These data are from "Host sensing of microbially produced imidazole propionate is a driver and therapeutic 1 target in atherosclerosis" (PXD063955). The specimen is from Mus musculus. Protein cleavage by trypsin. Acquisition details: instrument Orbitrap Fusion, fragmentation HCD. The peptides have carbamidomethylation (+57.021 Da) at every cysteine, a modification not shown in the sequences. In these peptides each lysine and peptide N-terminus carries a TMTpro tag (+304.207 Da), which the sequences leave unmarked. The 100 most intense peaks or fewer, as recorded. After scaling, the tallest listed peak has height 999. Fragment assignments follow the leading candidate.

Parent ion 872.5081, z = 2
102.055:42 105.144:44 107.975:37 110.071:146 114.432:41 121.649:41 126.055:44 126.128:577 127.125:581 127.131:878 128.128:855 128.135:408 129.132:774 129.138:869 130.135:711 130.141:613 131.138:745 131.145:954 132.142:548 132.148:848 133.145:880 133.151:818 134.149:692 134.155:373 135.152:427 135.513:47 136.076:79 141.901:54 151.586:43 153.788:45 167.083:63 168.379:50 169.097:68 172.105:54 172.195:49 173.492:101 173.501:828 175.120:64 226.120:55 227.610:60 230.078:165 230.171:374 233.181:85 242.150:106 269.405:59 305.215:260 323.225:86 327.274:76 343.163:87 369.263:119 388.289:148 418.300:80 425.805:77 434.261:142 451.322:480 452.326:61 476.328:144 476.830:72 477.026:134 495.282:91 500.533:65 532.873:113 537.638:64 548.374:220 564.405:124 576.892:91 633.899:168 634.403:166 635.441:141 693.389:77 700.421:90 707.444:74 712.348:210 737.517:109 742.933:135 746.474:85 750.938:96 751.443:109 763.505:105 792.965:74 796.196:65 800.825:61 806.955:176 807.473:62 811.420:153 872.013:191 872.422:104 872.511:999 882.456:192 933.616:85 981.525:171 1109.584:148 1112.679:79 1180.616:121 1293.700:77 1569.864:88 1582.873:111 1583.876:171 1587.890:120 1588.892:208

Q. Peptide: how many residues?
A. 10 residues in total.

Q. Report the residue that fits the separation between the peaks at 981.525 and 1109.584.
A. The spacing of 128.059 matches glutamine (Q), whose residue mass is 128.059.

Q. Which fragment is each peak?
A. 451.32: y1, 564.41: y2, 635.44: y3, 763.51: y4, 933.62: y6, 434.26: b1, 712.35: b3, 811.42: b4, 882.46: b5, 981.53: b6, 1109.58: b7, 1180.62: b8, 1293.70: b9, 746.47: y4-NH3, 872.51: prec++, 102.06: imm E, 136.08: imm Y, 305.22: whole tag, 126.13: reporter, 127.13: reporter, 127.13: reporter, 128.13: reporter, 128.14: reporter, 129.13: reporter, 129.14: reporter, 130.14: reporter, 130.14: reporter, 131.14: reporter, 131.15: reporter, 132.14: reporter, 132.15: reporter, 133.15: reporter, 133.15: reporter, 134.15: reporter, 134.16: reporter, 135.15: reporter, 452.33: y1 iso1

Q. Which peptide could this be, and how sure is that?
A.
1) EYDVAVQAIK, probability 0.99

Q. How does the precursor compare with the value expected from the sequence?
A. Error -2.7 ppm vs. calculated m/z 872.5105.